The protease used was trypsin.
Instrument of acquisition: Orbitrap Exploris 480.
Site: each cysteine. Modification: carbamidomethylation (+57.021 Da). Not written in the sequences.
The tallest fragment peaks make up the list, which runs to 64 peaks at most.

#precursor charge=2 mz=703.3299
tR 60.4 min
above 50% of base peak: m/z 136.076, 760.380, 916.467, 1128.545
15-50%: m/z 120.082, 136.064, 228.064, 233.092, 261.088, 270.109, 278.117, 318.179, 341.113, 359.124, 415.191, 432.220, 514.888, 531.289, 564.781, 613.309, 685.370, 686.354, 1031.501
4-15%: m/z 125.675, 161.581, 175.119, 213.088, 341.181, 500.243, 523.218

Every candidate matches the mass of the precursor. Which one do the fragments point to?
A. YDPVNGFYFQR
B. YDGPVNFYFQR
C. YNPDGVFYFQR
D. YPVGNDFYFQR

Choice C, YNPDGVFYFQR.

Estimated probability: 99%
Peak assignments:
  1128.55 y9
  136.08 immonium Y
  760.38 y5
  916.47 y7
  613.31 y4
  1031.50 y8
  278.12 b2
  120.08 immonium F
  564.78 y9²⁺
  270.11 internal-PDG
  261.09 b2-NH3
  213.09 internal-PD
  175.12 y1